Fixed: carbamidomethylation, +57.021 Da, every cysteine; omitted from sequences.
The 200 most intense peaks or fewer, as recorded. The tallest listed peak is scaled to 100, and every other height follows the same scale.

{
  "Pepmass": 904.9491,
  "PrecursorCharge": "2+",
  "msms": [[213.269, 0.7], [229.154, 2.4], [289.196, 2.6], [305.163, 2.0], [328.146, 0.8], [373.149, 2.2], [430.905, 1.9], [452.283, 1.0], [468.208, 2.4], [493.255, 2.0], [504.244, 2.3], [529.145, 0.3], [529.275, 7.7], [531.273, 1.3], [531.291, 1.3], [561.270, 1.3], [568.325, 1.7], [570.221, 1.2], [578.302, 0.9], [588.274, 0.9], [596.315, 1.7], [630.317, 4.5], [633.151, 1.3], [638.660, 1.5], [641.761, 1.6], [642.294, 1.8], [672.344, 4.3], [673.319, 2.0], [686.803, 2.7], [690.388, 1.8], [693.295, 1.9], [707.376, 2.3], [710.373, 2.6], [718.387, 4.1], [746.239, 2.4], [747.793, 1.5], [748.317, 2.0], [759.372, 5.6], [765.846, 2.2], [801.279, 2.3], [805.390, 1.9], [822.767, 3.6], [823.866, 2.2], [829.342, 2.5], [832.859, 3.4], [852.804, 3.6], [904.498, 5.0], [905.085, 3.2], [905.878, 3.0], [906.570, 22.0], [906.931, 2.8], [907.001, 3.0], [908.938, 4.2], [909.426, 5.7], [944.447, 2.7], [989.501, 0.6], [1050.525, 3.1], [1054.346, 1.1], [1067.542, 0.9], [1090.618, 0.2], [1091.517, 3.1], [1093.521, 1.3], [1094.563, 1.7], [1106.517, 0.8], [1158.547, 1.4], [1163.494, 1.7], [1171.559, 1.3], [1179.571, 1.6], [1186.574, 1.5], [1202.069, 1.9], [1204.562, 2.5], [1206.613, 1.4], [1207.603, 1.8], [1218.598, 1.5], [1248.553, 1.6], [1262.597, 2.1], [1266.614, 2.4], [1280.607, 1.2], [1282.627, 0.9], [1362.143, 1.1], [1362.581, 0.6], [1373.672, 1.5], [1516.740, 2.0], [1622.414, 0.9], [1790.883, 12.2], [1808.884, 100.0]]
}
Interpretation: GMTTK(+86.04)LFGQETPEQR
Probability: 35%
Other contenders: none close
Fragment matches: b4-H2O+ at 373.149; y4+ at 529.275; b5-NH3+ at 588.274; y5+ at 630.317; a6+ at 690.388; b6+ at 718.387; y6+ at 759.372; y8+ at 944.447; b9+ at 1050.525; y9+ at 1091.517; b10+ at 1179.571; y10-H2O+ at 1186.574; b11-H2O+ at 1262.597; b11+ at 1280.607; p+ at 1808.884

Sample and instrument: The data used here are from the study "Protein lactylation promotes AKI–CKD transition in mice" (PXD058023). The sample derives from Mus musculus. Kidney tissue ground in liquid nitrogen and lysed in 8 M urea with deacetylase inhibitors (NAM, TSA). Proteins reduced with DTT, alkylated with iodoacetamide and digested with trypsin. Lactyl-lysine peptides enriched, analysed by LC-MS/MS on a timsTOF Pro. Sample conditions: material: kidney. The protease used was trypsin. Acquired on timsTOF Pro. These are deconvoluted peaks, so an ion of higher charge, the precursor included, can appear at its 1+ m/z.